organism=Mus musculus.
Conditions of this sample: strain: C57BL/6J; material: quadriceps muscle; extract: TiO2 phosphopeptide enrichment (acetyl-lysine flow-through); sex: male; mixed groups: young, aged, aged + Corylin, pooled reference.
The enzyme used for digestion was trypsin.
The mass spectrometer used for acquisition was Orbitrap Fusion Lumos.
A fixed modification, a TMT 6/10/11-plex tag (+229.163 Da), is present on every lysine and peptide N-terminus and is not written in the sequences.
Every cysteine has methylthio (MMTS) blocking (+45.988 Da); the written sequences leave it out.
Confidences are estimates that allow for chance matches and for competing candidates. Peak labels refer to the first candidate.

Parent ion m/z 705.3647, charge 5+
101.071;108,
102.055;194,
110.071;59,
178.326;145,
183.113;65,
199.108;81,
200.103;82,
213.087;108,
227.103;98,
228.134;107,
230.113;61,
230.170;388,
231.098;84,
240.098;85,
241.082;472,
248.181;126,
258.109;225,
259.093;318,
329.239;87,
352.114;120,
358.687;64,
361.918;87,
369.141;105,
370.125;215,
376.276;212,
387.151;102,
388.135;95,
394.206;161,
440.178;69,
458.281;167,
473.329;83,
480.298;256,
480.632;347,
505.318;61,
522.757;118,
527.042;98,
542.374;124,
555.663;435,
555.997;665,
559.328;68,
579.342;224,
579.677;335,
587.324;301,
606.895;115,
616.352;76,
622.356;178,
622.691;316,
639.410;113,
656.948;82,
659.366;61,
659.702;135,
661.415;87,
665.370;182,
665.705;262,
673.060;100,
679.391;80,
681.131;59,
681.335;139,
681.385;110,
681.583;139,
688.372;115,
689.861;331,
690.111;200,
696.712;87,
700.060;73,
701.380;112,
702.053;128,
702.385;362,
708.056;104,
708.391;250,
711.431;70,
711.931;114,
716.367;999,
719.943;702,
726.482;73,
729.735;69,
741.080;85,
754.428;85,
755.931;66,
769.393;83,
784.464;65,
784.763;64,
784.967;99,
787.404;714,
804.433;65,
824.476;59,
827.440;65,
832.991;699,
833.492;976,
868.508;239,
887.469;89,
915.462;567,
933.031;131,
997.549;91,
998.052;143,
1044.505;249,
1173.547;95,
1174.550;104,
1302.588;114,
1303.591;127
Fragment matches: 376.276 (y1 +K) | 473.329 (y2 +P) | 726.482 (y4 +PR) | 542.374 (y5++ +K) | 361.918 (y5+++) | 606.895 (y6++ +E) | 719.943 (y8++ +PE) | 480.298 (y8+++) | 784.464 (y9++ +E) | 832.991 (y10++ +P) | 555.663 (y10+++) | 868.508 (y11++ +A) | 579.342 (y11+++) | 933.031 (y12++ +E) | 622.356 (y12+++) | 997.549 (y13++ +E) | 665.370 (y13+++) | 708.056 (y14+++ +Q) | 741.080 (y15+++ +V) | 329.239 (b1 +V) | 458.281 (b2 +E) | 587.324 (b3 +E) | 716.367 (b4 +E) | 787.404 (b5 +A) | 915.462 (b6 +Q) | 1044.505 (b7 +E) | 1173.547 (b8 +E) | 1302.588 (b9 +E) | 711.431 (y8-NH3++) | 824.476 (y10-NH3++) | 769.393 (b5-H2O) | 559.328 (a3) | 688.372 (a4) | 887.469 (a6) | 199.108 (int PE-CO) | 200.103 (int AQ) | 227.103 (int PE) | 228.134 (int VQ) | 230.113 (int QE-CO) | 231.098 (int EE-CO) | 240.098 (int QE-H2O) | 241.082 (int EE-H2O) | 258.109 (int QE) | 259.093 (int EE) | 369.141 (int QEE-H2O) | 370.125 (int EEE-H2O) | 387.151 (int QEE) | 388.135 (int EEE) | 616.352 (int EEK) | 101.071 (imm Q) | 102.055 (imm E) | 230.170 (intact tag) | 480.632 (y8+++ M+1) | 555.997 (y10+++ M+1) | 579.677 (y11+++ M+1) | 622.691 (y12+++ M+1) | 665.705 (y13+++ M+1) | 708.391 (y14+++ M+1) | 711.931 (y8-NH3++ M+1) | 784.967 (y9++ M+1) | 833.492 (y10++ M+1) | 998.052 (y13++ M+1) | 1174.550 (b8 M+1) | 1303.591 (b9 M+1)
Proposed peptide: VEEEAQEEEVQEEAPEPEEKPRPK
Estimated probability: 99%
Chemical formula: C143[13C]12H247N34[15N]3O55
Calculated monoisotopic mass: 3521.7982 Da
Precursor mass error: -3.1 ppm
Share of listed intensity explained: 78%
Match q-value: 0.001
Source protein: Isoform B3e17 of Troponin T, fast skeletal muscle (Tnnt3, Q9QZ47-10)
Position in protein: 9-32
Taxon: Mus musculus
Cleavage: one end was not made by the enzyme
Residues whose order the peaks leave open: P17-E18, P21-R22